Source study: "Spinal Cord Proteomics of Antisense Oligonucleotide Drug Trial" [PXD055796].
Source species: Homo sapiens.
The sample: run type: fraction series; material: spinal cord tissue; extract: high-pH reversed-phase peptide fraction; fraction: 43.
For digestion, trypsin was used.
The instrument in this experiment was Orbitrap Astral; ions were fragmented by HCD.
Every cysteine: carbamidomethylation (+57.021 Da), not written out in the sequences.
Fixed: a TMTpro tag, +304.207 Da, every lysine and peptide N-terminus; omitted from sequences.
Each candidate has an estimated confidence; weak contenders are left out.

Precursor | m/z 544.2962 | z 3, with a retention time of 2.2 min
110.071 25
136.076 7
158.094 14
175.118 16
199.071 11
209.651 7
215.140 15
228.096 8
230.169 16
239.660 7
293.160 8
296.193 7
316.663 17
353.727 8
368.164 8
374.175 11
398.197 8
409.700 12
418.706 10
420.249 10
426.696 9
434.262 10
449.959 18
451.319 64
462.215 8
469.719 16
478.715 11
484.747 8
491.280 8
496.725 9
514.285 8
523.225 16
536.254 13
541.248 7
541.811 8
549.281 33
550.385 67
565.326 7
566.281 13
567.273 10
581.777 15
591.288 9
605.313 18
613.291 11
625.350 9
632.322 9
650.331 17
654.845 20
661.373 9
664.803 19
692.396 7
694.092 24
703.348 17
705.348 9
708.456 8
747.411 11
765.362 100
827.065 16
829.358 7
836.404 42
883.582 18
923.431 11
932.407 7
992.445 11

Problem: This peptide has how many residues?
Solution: It has 10 residues.

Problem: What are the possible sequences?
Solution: DETDASSAVK (prob. 99%)

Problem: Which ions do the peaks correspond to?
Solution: 420.249 b1 | 451.319 y1 | 491.280 y7^2 | 541.811 y8^2 | 549.281 b2 | 550.385 y2 | 632.322 b3-18 | 650.331 b3 | 708.456 y4 | 765.362 b4 | 836.404 b5 | 923.431 b6 | 992.445 b7-18

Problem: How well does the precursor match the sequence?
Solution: Calculated m/z 544.2975 implies an error of -2.4 ppm.